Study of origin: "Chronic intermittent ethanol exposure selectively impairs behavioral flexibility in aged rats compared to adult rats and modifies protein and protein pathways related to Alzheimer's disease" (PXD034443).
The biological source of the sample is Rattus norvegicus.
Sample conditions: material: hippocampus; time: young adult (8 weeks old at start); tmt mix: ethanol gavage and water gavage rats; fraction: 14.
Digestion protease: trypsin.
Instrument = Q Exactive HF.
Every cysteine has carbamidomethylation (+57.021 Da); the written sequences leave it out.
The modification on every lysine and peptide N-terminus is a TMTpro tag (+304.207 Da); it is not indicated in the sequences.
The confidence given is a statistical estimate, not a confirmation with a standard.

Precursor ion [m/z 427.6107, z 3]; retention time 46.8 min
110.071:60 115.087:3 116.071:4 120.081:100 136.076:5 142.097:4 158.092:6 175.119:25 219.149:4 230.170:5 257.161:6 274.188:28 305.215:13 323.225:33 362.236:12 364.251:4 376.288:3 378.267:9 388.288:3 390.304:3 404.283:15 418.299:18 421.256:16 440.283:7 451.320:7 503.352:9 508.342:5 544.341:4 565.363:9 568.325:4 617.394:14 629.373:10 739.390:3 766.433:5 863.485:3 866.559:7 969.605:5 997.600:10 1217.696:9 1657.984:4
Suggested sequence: VVNVGGK
Match probability: 0.90
Other candidates: nothing close
Chemical formula: C45[13C]14H103N11[15N]4O15; Calculated mass: 1279.8109 Da; Precursor error: -0.5 ppm; Matched intensity: 15%; Bond coverage: 6 of 6; Protein's organism: Rattus norvegicus; Observed mass: 1279.810 Da; Residues whose order the peaks leave open: none
Matched peaks: 451.320 = y1, 508.342 = y2, 565.363 = y3, 404.283 = b1, 503.352 = b2, 617.394 = b3, 376.288 = a1, 305.215 = intact tag